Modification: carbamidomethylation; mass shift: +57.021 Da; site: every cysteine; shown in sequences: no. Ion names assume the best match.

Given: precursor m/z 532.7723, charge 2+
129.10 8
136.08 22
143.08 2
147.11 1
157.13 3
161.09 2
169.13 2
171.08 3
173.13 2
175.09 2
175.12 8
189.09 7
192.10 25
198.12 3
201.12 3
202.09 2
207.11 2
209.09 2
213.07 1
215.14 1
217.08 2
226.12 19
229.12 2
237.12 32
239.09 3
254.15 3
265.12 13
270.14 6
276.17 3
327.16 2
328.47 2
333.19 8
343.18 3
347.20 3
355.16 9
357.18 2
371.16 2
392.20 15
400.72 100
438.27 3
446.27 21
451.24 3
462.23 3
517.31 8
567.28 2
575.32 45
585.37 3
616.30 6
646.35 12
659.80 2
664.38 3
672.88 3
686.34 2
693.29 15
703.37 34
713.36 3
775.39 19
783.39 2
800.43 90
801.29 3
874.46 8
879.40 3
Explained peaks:
| m/z | ion |
|---|---|
| 175.12 | y1+ +R |
| 333.19 | y3+ +SA |
| 446.27 | y4+ +I |
| 575.32 | y5+ +E |
| 703.37 | y6+ +Q |
| 800.43 | y7+ +P |
| 400.72 | y7++ |
| 451.24 | y8++ +T |
| 265.12 | b2+ +YT |
| 686.34 | y6-NH3+ |
| 343.18 | y6-H2O++ |
| 783.39 | y7-NH3+ |
| 392.20 | y7-NH3++ |
| 237.12 | a2+ |
| 173.13 | int. IS-CO |
| 198.12 | int. PQ-CO |
| 201.12 | int. IS |
| 226.12 | int. PQ |
| 327.16 | int. TPQ |
| 355.16 | int. PQE |
| 136.08 | imm(Y) |
Leading candidate: YTPQEISAR
Reliability: 99%
PTMs: none
Molecular formula: C46H73N13O16
Calculated monoisotopic mass: 1063.5298 Da
Mass error: +0.2 ppm
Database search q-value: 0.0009

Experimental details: Proteins were digested with trypsin. Fragment spectra were generated by HCD and measured on Q Exactive.